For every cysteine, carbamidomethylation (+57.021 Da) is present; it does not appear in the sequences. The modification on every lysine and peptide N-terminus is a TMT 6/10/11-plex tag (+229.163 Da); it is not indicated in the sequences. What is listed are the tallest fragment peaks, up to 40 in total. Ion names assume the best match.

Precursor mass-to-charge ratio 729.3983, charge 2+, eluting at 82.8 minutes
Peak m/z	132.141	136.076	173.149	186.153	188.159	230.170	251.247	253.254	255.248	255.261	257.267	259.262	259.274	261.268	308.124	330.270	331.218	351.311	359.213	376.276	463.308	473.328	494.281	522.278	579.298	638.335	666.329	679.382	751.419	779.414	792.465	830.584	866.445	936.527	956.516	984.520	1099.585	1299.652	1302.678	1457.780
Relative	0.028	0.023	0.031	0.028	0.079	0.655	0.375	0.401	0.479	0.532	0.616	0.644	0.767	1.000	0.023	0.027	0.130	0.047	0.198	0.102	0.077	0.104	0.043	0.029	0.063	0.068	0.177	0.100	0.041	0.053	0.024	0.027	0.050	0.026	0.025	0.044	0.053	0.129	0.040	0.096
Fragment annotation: 376.276: y1 +K, 463.308: y2 +S, 679.382: y4 +SE, 792.465: y5 +I, 936.527: y7 +GS, 1099.585: y8 +Y, 359.213: b1 +E, 522.278: b2 +Y, 579.298: b3 +G, 666.329: b4 +S, 779.414: b5 +I, 866.445: b6 +S, 331.218: a1, 494.281: a2, 638.335: a4, 751.419: a5, 1457.780: prec, 136.076: imm(Y), 230.170: whole tag
Peptide: EYGSISESK (prob. 99%)
Precursor error: +0.4 ppm
Intensity explained: 27%
Species: Mytilus galloprovincialis
Measured neutral mass: 1456.782 Da
Order not shown by the fragments: none

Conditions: In terms of species, the sample is from Mytilus galloprovincialis. The sample: material: oocytes; multiplexed conditions: seawater control, DMSO 1.5 M, ethylene glycol 1.5 M, each cryoprotectant with flash freezing or monitored slow freezing; fraction: 3. The sample was digested using trypsin. Measurements were performed with LTQ Orbitrap Elite as the instrument.